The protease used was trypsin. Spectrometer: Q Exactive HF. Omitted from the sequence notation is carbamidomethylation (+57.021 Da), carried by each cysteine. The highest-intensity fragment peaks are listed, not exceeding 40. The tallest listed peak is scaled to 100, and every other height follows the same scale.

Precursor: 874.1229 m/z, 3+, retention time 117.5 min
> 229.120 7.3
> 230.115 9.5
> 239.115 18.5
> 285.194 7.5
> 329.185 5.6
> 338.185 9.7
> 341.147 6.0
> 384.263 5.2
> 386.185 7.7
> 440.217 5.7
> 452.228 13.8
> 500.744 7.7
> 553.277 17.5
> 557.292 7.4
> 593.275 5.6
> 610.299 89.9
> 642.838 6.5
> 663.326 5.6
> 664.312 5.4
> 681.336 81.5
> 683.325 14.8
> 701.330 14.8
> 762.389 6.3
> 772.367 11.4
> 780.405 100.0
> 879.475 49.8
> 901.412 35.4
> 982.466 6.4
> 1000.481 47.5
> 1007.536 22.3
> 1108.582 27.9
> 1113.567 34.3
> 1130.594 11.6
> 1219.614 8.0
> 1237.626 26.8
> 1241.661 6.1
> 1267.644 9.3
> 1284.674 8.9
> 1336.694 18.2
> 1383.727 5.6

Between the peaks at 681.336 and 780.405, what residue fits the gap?
For a gap of 99.069, the match is valine (V), with residue mass 99.068.

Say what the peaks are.
y2 +YR (338.185); y3 +N (452.228); y4 +T (553.277); y5 +G (610.299); y6 +A (681.336); y7 +V (780.405); y8 +V (879.475); y9 +Q (1007.536); y10 +T (1108.582); y11 +E (1237.626); y12 +V (1336.694); b2 +TH (239.115); b3 +F (386.185); b6 +DTV (701.330); b7 +A (772.367); b8 +E (901.412); b9 +V (1000.481); b9^2+ (500.744); b10 +L (1113.567); b10^2+ (557.292); b11 +K(carb) (1284.674); b11^2+ (642.838); b12 +V (1383.727); y5-NH3 (593.275); y6-H2O (663.326); y6-NH3 (664.312); y7-H2O (762.389); y11-H2O (1219.614); b6-H2O (683.325); b9-H2O (982.466); b11-NH3 (1267.644); internal EV (229.120); internal TQ (230.115); internal LK(carb) (285.194); internal TQV (329.185); internal VLK(carb) (384.263)

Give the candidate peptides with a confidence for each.
THFDTVAEVLK(carb)VETQVVAGTNYR 90%

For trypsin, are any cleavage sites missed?
Missed cleavages: none.